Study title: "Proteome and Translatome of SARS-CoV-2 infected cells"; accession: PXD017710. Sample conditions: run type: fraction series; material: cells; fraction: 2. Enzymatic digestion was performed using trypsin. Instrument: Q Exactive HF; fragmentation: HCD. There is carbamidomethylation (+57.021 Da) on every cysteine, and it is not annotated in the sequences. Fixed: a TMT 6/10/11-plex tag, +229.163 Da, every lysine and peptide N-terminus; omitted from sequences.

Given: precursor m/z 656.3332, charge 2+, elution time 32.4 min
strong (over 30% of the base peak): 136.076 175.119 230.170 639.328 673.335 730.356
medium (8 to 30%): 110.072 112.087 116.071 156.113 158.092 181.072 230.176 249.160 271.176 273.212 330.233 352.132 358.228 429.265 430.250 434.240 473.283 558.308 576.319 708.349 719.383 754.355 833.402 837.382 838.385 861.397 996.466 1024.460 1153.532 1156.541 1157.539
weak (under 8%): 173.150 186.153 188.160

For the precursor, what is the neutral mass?
From (m/z − 1.00728) × 2 we get 1310.652 Da.

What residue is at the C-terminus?
Arginine, R.

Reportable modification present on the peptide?
Yes. Modification entry: deamidation on N4.

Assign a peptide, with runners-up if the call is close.
QAEN(deam)GMYIR
How sure: 0.99

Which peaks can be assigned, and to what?
immonium R-17 112.087
immonium Y 136.076
y1-17 158.092
y1 175.119
whole tag 230.170
y2-17 271.176
a1 330.233
internal GMY 352.132
b1 358.228
b2 429.265
y3-17 434.240
b3 558.308
y5 639.328
b4 673.335
b5 730.356
y6 754.355
a6 833.402
b6 861.397
a7 996.466
b7 1024.460